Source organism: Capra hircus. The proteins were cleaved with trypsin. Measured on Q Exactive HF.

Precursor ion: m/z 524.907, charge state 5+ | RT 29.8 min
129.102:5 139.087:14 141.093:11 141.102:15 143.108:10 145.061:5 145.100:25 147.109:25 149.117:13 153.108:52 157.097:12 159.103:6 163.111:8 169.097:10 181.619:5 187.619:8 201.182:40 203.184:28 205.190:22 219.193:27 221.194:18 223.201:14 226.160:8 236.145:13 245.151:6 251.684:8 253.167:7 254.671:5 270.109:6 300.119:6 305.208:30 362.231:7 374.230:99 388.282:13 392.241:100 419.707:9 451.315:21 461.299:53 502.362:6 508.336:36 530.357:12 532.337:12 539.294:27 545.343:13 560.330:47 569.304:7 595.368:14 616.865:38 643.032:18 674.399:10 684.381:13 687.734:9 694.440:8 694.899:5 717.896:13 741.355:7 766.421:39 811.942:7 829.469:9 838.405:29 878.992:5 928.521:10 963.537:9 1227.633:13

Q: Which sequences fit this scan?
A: (+304.21)-SPAPK(+304.21)PSDLRPGDVSGK(+304.21)
Match probability: 99%

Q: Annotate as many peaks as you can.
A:
mz,ion
226.160,y1++
254.671,y2++
270.109,internal PGD
300.119,internal PSD
305.208,tag ion
392.241,b1
451.315,y1
461.299,a2
508.336,y2
532.337,a3
545.343,b5++
560.330,b3
569.304,internal PSDLR
595.368,y3
616.865,y9++
643.032,b13+++
687.734,y14+++
694.440,y4
694.899,b8++
717.896,y11++
766.421,y12++
829.469,internal PK(+304.21)PSD
963.537,y7

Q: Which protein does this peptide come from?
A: Caldesmon 1 (A0A8C2NU39), residues 754 to 770 (not unique: other genes encoding it, 7).

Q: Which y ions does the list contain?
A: y1, y2, y3, y4, y7, y9, y11, y12 and y14.

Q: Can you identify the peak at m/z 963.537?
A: The annotation at m/z 963.537 is y7, which stands for the last 7 residues (PGDVSGK), charge 1+.

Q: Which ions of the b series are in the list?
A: b1, b3, b5, b8 and b13.